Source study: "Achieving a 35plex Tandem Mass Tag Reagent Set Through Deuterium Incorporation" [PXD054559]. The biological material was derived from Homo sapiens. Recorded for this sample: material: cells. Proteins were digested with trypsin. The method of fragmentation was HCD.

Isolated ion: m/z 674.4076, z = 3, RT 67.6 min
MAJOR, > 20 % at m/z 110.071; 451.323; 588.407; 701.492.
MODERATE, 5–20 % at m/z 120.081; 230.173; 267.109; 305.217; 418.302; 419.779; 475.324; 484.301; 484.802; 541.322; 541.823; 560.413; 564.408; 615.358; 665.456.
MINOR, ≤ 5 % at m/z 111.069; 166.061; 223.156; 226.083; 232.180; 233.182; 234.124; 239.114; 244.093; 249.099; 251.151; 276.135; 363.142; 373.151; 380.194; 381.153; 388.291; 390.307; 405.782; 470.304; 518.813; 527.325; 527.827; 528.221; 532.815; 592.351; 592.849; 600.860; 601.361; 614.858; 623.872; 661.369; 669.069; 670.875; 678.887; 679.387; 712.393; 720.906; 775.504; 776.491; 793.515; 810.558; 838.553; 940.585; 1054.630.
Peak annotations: 451.32 is y1 +K(+304.21) | 564.41 is y2 +L | 665.46 is y3 +T | 793.52 is y4 +Q | 940.59 is y5 +F | 1054.63 is y6 +N | 418.30 is b1 +(+304.21)-I | 475.32 is b2 +G | 588.41 is b3 +I | 701.49 is b4 +L | 838.55 is b5 +H | 419.78 is b5++ | 484.30 is b6++ +E | 541.32 is b7++ +N | 614.86 is b8++ +F | 678.89 is b9++ +Q | 775.50 is y4-H2O | 776.49 is y4-NH3 | 518.81 is y6-H2O++ | 532.82 is b7-NH3++ | 390.31 is a1 | 560.41 is a3 | 810.56 is a5 | 223.16 is internal-LH-CO | 226.08 is internal-EN-H2O | 239.11 is internal-HE-CO | 244.09 is internal-EN | 249.10 is internal-HE-H2O | 251.15 is internal-LH | 267.11 is internal-HE | 276.14 is internal-FQ | 363.14 is internal-HEN-H2O | 380.19 is internal-LHE | 381.15 is internal-HEN | 528.22 is internal-HENF | 110.07 is imm(H) | 120.08 is imm(F) | 305.22 is intact tag | 484.80 is b6++ 13C | 541.82 is b7++ 13C
Peptide: (+304.21)-IGILHENFQTLK(+304.21) (99%)
PTMs: a TMTpro tag on the N-terminus and a TMTpro tag on K12
Calculated monoisotopic mass: 2020.1966 Da
Precursor error: +2.1 ppm
Intensity explained: 87%
Bond coverage: 11 of 11
Source protein: Cytoplasmic dynein 1 light intermediate chain 1 (DYNC1LI1, Q9Y6G9)
Species: Homo sapiens
Precursor neutral mass: 2020.201 Da